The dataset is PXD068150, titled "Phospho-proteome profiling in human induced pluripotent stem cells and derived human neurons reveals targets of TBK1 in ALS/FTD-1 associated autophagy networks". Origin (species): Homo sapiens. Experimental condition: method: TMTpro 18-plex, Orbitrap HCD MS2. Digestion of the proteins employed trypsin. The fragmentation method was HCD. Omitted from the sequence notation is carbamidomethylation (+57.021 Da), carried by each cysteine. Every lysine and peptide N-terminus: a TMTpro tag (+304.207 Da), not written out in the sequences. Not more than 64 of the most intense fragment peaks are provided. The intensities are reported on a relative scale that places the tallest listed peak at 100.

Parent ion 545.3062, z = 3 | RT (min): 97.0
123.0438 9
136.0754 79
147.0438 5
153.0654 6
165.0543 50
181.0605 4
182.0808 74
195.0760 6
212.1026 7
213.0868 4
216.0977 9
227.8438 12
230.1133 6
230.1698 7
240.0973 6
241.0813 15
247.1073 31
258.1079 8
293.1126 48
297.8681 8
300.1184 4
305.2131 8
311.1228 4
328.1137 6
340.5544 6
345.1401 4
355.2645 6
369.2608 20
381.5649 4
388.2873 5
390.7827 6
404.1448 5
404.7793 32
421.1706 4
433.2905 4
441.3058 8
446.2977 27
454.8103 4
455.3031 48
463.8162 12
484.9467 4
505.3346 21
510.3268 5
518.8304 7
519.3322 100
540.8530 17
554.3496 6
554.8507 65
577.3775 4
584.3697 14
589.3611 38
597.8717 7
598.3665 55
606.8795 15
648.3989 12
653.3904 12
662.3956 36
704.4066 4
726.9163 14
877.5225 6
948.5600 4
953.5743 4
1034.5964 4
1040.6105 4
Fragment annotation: 182.0808: y1 | 311.1228: y2 | 369.2608: b1^2 | 404.7793: b2^2 | 455.3031: b3^2 | 519.3322: b4^2 | 554.8507: b5^2 | 598.3665: b6^2 | 662.3956: b7^2 | 726.9163: b8^2 | 293.1126: y2-H2O | 421.1706: y3-H2O | 446.2977: b3-H2O^2 | 510.3268: b4-H2O^2 | 589.3611: b6-H2O^2 | 653.3904: b7-H2O^2 | 212.1026: int TQ-H2O | 216.0977: int SQ | 230.1133: int TQ | 240.0973: int QE-H2O | 258.1079: int QE | 345.1401: int SQE | 136.0754: imm(Y) | 305.2131: cleaved tag
Sequences that fit: {"KATQASQEY": "firm"}
Modified residues: only the fixed ones; Molecular formula: C59[13C]14H118N14[15N]4O23; Monoisotopic mass: 1632.8968 Da; Error: -0.0 ppm; Matched intensity: 66%; Organism: Homo sapiens; Observed mass: 1632.897 Da; Order not fixed by the main ion series: none